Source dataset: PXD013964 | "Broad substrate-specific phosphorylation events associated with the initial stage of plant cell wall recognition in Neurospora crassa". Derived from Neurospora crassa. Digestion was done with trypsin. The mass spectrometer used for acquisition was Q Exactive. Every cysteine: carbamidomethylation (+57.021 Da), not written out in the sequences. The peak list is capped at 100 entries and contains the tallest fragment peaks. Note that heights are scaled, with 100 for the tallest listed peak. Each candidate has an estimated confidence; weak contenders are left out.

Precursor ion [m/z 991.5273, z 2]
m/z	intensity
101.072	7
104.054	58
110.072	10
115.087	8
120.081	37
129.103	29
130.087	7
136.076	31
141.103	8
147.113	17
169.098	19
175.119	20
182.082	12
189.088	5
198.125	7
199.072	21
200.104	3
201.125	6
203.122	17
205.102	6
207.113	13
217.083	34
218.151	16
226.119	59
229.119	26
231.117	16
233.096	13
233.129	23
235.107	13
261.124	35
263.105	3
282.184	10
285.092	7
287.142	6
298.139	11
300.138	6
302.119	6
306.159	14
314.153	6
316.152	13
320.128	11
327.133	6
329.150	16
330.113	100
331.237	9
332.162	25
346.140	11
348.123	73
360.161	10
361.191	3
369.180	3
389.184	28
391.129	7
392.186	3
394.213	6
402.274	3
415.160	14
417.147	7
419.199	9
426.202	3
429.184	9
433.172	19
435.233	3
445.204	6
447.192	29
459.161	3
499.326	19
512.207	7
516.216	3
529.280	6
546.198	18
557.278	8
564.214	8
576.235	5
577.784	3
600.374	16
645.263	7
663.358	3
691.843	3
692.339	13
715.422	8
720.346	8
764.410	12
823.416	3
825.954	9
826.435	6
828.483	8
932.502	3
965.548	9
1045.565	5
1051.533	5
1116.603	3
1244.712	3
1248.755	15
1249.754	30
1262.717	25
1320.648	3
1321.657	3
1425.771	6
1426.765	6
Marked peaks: 147.113 [y1], 218.151 [y2], 331.237 [y3], 402.274 [y4], 499.326 [y5], 600.374 [y6], 828.483 [y8], 965.548 [y9], 1262.717 [y12], 1425.771 [y13], 825.954 [y15++], 261.124 [b2], 332.162 [b3], 557.278 [b5], 720.346 [b6], 577.784 [b10++], 691.843 [b12++], 129.103 [y1-H2O], 130.087 [y1-NH3], 201.125 [y2-NH3], 1244.712 [y12-H2O], 314.153 [b3-H2O], 233.129 [a2], 529.280 [a5], 692.339 [a6], 282.184 [internal PAL], 389.184 [internal PQY], 394.213 [internal PAPQ], 101.072 [imm. Q], 110.072 [imm. H], 136.076 [imm. Y], 1426.765 [y13 M+1]
Top hit: YPAPQYPSLHLDTPALAK
Chance of being right: 99%
Mods: none
Elemental formula: C93H140N22O26
Monoisotopic mass: 1981.0309 Da
Precursor error: +4.6 ppm
Bond coverage: 12 of 17
Protein: Uncharacterized protein (NCU02888, Q7SHL6)